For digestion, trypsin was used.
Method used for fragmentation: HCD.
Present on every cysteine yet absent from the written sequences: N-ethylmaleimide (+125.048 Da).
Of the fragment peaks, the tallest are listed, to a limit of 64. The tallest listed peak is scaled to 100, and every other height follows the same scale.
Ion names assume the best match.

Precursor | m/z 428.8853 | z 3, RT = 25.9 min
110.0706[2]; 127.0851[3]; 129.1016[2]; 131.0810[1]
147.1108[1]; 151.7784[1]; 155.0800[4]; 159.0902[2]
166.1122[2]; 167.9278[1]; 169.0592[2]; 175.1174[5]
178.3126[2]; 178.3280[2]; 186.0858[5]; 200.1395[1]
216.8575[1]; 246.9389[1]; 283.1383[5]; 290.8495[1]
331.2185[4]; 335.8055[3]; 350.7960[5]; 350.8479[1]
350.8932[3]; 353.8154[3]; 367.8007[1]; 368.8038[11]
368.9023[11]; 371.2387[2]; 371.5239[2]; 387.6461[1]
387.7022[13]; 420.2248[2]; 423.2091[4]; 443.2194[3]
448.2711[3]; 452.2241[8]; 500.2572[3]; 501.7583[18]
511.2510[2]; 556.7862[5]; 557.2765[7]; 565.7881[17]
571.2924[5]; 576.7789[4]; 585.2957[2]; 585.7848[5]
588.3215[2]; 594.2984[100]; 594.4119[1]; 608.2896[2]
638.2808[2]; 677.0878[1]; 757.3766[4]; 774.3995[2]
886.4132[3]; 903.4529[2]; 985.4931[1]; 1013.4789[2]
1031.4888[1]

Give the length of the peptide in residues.
The peptide is 11 residues long.

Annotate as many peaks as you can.
y(1) +R at 175.1174, y(2) +R at 331.2185, y(2)²⁺ at 166.1122, y(5) +AGE at 588.3215, y(6) +W at 774.3995, y(6)²⁺ at 387.7022, y(7) +E at 903.4529, y(7)²⁺ at 452.2241, y(8)²⁺ +V at 501.7583, y(9)²⁺ +Q at 565.7881, y(10)²⁺ +G at 594.2984, b(2) +PG at 155.0800, b(3) +Q at 283.1383, b(5) +VE at 511.2510, y(4)-NH3 at 500.2572, y(5)-NH3 at 571.2924, y(6)-NH3 at 757.3766, y(7)-NH3 at 886.4132, y(7)-H2O²⁺ at 443.2194, y(8)-NH3 at 985.4931, y(9)-H2O²⁺ at 556.7862, y(9)-NH3²⁺ at 557.2765, y(10)-H2O²⁺ at 585.2957, y(10)-NH3²⁺ at 585.7848, a(2) at 127.0851, p-NH3³⁺ at 423.2091, internal-GQ at 186.0858, immonium W at 159.0902

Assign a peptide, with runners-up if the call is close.
PGQVEWAGERR
Reliability: high

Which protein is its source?
Proteophosphoglycan ppg4 (FGENESH: predicted gene_9.28, A0A0K3CNS6, Rhodotorula toruloides), residues 623 to 633.

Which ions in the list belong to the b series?
b2, b3 and b5.